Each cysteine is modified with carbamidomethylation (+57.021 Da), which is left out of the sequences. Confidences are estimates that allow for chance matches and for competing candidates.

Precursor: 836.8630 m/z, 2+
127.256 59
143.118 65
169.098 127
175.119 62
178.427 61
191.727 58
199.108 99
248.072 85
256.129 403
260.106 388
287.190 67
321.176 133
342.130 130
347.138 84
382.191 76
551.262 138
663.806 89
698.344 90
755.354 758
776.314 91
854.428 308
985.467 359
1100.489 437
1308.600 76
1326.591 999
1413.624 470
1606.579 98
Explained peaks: 248.07 = internal CS, 260.11 = b2, 321.18 = y3, 342.13 = internal PED, 347.14 = b3, 551.26 = y5, 663.81 = y12^2+, 698.34 = y6, 755.35 = y7, 854.43 = y8, 985.47 = y9, 1100.49 = y10, 1326.59 = y12, 1413.62 = y13
Likeliest peptide: VCSPEDMVGFTESSK
Estimated probability: 99%
Theoretical neutral mass: 1671.7120 Da
Intensity explained: 77%
Observed mass: 1671.711 Da

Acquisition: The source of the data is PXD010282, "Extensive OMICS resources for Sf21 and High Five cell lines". Organisms in this study: Spodoptera frugiperda and Trichoplusia ni. Experimental condition: strain: High Five; material: cells; extract: tryptic peptides, high pH reversed-phase prefractionated; method: MaxQuant Andromeda peak list, HCD FTMS. Cleavage enzyme: trypsin. These are deconvoluted peaks, so an ion of higher charge, the precursor included, can appear at its 1+ m/z.